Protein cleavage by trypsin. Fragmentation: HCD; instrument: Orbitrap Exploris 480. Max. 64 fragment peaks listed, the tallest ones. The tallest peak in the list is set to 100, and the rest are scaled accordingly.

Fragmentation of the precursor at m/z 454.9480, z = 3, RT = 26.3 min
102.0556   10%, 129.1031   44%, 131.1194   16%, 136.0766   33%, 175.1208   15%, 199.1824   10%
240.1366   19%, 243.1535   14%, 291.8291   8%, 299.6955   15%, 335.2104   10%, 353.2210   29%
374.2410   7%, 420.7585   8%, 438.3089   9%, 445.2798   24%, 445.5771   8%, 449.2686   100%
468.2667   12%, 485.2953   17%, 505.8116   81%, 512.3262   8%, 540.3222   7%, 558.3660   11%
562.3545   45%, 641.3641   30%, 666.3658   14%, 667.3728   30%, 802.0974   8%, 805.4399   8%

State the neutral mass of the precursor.
Neutral mass: 1361.822 Da; formula: (m/z − 1.00728) × 3.

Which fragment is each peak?
175.1208 (y1), 485.2953 (y4), 243.1535 (y4^2), 299.6955 (y5^2), 420.7585 (y7^2), 449.2686 (y8^2), 505.8116 (y9^2), 562.3545 (y10^2), 240.1366 (b2), 353.2210 (b3), 468.2667 (y4-NH3), 335.2104 (b3-H2O), 102.0556 (E immonium)

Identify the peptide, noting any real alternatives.
(pyro)-QKLIGLEIPGRR, 99%

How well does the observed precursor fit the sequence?
+5.8 ppm, based on a calculated m/z of 454.9454.

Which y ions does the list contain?
y1, y4, y5, y7, y8, y9 and y10.

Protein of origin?
aminomethyltransferase (gcvT, A0A4P6HPX5, Solidesulfovibrio carbinolicus), residues 274 to 285.

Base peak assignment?
The peak at m/z 449.2686 is assigned to y8^2, which represents the last 8 residues (GLEIPGRR), charge 2+.